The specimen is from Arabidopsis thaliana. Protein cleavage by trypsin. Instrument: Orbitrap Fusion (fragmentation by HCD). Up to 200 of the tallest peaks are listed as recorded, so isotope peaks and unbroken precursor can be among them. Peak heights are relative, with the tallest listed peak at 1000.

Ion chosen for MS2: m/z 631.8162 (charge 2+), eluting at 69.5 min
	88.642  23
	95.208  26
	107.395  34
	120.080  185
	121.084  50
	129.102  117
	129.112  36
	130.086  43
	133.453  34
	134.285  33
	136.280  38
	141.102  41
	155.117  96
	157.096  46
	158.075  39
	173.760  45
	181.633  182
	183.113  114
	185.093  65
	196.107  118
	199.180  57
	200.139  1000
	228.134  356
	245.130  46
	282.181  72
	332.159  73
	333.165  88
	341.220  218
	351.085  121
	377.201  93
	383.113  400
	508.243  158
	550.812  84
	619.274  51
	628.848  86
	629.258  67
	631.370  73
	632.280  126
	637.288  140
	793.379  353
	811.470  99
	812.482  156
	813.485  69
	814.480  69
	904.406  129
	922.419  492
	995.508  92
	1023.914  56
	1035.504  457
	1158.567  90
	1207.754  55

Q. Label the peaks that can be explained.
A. {"377.201": "y3", "508.243": "y4", "637.288": "y5", "793.379": "y7", "922.419": "y8", "1035.504": "y9", "228.134": "b2", "341.220": "b3", "129.102": "y1-H2O", "130.086": "y1-NH3", "619.274": "y5-H2O", "904.406": "y8-H2O", "200.139": "a2", "157.096": "internal GV"}

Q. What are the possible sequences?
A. NLLEGVEMTEK
Probability: 99%

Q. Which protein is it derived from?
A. GrpE protein homolog 1, mitochondrial (Mge1, Q9FLP3), residues 213 to 223; it is shared, with other genes numbering 3.

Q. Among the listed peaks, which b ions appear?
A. b2 and b3.

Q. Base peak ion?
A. m/z 200.139: a2, the first 2 residues (NL), charge 1+, minus CO.